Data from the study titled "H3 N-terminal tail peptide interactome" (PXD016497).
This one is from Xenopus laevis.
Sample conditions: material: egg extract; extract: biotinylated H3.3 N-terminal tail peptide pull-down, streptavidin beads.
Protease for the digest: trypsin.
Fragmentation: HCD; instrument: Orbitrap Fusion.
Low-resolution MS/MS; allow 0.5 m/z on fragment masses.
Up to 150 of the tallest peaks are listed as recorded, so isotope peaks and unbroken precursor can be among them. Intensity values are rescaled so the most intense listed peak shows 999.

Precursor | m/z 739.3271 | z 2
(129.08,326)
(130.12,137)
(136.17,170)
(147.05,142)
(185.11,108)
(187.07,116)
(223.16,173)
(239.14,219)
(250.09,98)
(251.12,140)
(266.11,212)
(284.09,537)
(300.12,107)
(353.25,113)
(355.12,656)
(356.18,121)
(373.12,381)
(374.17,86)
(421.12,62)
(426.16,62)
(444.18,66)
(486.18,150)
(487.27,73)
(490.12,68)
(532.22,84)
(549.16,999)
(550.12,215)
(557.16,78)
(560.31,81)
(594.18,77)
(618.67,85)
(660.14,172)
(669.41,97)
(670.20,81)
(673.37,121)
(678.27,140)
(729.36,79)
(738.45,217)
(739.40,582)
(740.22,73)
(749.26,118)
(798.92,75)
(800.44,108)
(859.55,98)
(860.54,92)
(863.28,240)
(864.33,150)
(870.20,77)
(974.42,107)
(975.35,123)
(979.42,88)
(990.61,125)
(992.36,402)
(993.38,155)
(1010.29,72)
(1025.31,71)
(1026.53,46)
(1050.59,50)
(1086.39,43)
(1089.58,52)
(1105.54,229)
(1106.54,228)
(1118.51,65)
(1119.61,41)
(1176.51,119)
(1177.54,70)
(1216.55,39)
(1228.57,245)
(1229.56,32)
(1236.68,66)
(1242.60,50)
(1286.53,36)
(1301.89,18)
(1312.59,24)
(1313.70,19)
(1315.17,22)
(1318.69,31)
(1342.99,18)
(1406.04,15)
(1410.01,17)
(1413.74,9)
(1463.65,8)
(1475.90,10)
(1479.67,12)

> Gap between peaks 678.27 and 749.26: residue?
Delta = 70.99; match: alanine (A) (residue mass 71.04).

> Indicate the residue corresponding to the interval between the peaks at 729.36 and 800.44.
The gap equals 71.08 and corresponds to alanine (A), which has a residue mass of 71.04.

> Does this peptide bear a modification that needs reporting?
Yes, list acetylation on the N-terminus.

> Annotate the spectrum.
147.05 (y(1) +K); 250.09 (y(2) +C); 549.16 (y(5) +PSD); 678.27 (y(6) +E); 749.26 (y(7) +A); 863.28 (y(8) +N); 992.36 (y(9) +E); 1105.54 (y(10) +I); 1176.51 (y(11) +A); 373.12 (b(4)); 486.18 (b(5) +I); 729.36 (b(7) +EN); 800.44 (b(8) +A); 1228.57 (b(12)); 129.08 (y(1)-H2O); 532.22 (y(5)-NH3); 660.14 (y(6)-H2O); 974.42 (y(9)-H2O); 975.35 (y(9)-NH3); 284.09 (b(3)-H2O); 355.12 (b(4)-H2O); 356.18 (b(4)-H2O 13C); 374.17 (b(4) 13C); 550.12 (y(5) 13C); 864.33 (y(8) 13C); 993.38 (y(9) 13C); 1177.54 (y(11) 13C); 1229.56 (b(12) 13C)

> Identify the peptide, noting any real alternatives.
{"[Acetyl]-ASTAIENAEPSDCK": "99%"}

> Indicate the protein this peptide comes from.
Density-regulated protein (denr, Q6GLZ1), residues 2 to 15; it is shared, with other genes numbering 1.